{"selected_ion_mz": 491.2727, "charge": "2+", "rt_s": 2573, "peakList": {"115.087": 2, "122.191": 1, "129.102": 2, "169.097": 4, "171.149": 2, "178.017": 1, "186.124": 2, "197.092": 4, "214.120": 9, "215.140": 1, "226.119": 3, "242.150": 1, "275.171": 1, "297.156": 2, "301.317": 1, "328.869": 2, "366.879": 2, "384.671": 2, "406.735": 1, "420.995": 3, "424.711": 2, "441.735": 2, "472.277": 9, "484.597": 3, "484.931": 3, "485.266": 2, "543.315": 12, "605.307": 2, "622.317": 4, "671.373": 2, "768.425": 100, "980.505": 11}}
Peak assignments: 472.277: y4, 543.315: y5, 671.373: y6, 768.425: y7, 441.735: y8 2+, 214.120: b2, 129.102: y1-H2O, 197.092: b2-NH3, 186.124: a2, 169.097: AP internal, 226.119: PQ internal, 297.156: PQA internal, 622.317: PQAPLD internal
Candidate sequences:
#1 VNPQAPLDK | 0.99
Mods: none
Share of listed intensity explained: 78%
Order taken from the database: P6-K9

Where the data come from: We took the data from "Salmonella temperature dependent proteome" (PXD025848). Derived from Salmonella enterica subsp. enterica serovar Typhimurium str. 14028S. Sample details: strain: 14028s (NCTC 12023); genotype: wild type; material: whole cell lysate; treatment: growth temperature 20 °C; medium: LB medium. Digestion of the proteins employed trypsin. What were the spectra measured on? Q Exactive.